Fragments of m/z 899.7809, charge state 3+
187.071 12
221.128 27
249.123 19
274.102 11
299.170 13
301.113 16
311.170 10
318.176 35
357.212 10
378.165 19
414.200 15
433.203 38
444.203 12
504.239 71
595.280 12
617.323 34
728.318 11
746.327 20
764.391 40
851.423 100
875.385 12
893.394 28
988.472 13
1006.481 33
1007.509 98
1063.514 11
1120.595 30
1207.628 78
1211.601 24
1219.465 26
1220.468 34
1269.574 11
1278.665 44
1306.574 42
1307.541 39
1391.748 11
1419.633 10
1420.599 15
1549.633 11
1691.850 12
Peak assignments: y3 = 318.176; y4 = 433.203; y5 = 504.239; y6 = 617.323; y7 = 764.391; y8 = 851.423; y9 = 1007.509; y10 = 1120.595; y11 = 1207.628; y12 = 1278.665; y13 = 1391.748; y17 = 1691.850; b5 = 444.203; b9 = 746.327; b10 = 893.394; b11 = 1006.481; b15 = 1306.574; y25-H2O++ = 1211.601; b4-H2O = 311.170; b9-H2O = 728.318; b10-H2O = 875.385; b11-H2O = 988.472; internal AD = 187.071; internal SAD = 274.102; internal GGGE = 301.113; internal SLK(+27.99) = 357.212
Match: AVSADSSGAFIGGGELASLK(+27.99)SFIADGNK
Certainty: highly likely
Mods: formylation on K20
Chemical formula: C117H185N31O42
Theoretical neutral mass: 2696.3293 Da
Precursor error: -3.1 ppm
Bonds covered: 15 of 27
Order not fixed by the main ion series: A1-D5, S6-A9, G12-E15, G26-K28

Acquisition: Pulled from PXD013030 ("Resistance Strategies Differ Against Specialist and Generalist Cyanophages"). Sample conditions: organism: Synechococcus; treatment: cyanophage infection. Proteolysis: trypsin. Mass spectrometer Q Exactive, fragmentation HCD.